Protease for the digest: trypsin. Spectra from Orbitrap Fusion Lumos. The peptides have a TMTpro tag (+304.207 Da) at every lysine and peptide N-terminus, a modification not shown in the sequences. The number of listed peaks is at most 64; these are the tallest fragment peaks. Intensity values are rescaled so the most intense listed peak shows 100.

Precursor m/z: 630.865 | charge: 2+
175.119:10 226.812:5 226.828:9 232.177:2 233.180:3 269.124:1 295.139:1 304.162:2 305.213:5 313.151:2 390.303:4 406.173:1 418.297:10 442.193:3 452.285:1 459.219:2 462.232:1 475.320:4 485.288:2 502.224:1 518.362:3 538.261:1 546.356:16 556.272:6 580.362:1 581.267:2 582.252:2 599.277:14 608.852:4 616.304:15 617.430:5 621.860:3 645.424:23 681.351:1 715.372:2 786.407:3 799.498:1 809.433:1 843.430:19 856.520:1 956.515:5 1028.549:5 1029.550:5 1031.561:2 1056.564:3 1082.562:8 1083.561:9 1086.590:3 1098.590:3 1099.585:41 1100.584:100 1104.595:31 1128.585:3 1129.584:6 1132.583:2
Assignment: LGAVPGGTER
Estimated confidence: confident, 99%
Mods: only the fixed ones; Formula: C48[13C]7H94N14[15N]2O17; Intensity explained: 35%; Bonds covered: 8 of 9; Observed mass: 1259.715 Da; Stretches of unproven order: P5-G6
Marked peaks: y(1) 175.119; y(2) 304.162; y(4) 462.232; y(6) 616.304; y(7) 715.372; y(8) 786.407; y(9) 843.430; b(1) 418.297; b(2) 475.320; b(3) 546.356; b(4) 645.424; b(6) 799.498; b(7) 856.520; y(5)-NH3 502.224; y(6)-NH3 599.277; a(1) 390.303; a(3) 518.362; a(4) 617.430; precursor-H2O 2+ 621.860; int PGGT 313.151; int PGGTE 442.193; cleaved tag 305.213